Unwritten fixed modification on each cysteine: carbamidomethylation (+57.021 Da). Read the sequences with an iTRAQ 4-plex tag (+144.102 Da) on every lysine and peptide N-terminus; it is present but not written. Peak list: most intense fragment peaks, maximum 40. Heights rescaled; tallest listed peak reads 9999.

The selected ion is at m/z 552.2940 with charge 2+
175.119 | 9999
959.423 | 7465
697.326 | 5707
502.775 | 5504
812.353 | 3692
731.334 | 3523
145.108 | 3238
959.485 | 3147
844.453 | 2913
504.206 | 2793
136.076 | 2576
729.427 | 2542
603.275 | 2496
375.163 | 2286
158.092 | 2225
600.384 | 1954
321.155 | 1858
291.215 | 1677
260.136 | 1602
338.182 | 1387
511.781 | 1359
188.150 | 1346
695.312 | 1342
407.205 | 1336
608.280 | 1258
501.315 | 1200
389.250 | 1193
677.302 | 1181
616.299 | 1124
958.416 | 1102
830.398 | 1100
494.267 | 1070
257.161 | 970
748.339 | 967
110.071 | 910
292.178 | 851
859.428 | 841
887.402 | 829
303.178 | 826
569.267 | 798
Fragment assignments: intact tag at 145.108, y1-NH3 at 158.092, y1 at 175.119, y2-NH3 at 257.161, b1 at 260.136, b2 at 375.163, y4 at 501.315, b3 at 504.206, y5 at 600.384, b4 at 603.275, y6 at 729.427, b5 at 731.334, b6 at 830.398, y7 at 844.453
Suggested sequence: DDEVQVVR
Posterior probability: 99%
Alternative assignments: none close
Mods: only the fixed ones; Cleavages seen: 7 of 7; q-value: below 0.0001; Neutral mass: 1102.573 Da; Order taken from the database: none

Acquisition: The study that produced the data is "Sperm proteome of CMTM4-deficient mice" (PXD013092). Organism: Mus musculus. Conditions of this sample: material: sperm; itraq mix: Cmtm4 knockout and wild type. The sample was digested using trypsin. Data were collected on Q Exactive.